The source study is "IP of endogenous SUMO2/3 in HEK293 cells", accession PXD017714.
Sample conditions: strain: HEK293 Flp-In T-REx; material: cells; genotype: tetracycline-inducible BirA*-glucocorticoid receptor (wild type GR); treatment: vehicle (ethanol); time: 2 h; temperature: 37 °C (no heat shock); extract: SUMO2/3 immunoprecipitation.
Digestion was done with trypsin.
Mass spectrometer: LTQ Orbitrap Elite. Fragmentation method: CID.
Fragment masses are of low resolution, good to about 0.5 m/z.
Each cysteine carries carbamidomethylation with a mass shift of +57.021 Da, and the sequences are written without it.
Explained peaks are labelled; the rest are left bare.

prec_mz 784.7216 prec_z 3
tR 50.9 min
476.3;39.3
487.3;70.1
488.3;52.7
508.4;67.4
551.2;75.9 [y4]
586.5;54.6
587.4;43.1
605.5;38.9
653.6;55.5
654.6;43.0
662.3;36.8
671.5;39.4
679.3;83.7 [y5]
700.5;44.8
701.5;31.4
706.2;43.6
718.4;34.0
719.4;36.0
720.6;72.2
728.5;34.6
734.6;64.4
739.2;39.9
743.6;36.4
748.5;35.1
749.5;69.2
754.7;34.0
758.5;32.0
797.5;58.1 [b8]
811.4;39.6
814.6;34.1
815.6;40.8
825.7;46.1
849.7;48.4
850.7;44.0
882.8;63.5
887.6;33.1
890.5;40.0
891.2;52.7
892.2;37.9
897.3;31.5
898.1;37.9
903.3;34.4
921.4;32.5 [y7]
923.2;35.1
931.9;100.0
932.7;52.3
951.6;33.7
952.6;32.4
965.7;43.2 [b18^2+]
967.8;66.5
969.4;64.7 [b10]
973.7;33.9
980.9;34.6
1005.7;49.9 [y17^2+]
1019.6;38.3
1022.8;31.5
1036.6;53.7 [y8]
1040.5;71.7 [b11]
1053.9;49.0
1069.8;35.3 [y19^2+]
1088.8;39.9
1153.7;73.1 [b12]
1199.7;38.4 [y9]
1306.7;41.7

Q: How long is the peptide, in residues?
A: 21 residues.

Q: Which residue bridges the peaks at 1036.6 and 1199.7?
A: Taking the difference yields 163.1, in agreement with tyrosine (Y), residue mass 163.1.

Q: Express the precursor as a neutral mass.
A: 2351.143 Da [(m/z − 1.00728) × 3].

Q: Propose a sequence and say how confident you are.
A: VDGANINITAAIYDEIQQEM[Oxidation]K
Confidence in the match: firm
Close rivals: none

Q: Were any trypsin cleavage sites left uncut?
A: None present.

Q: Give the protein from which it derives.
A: DNA-binding protein SATB2 (SATB2, Q9UPW6), residues 476 to 496.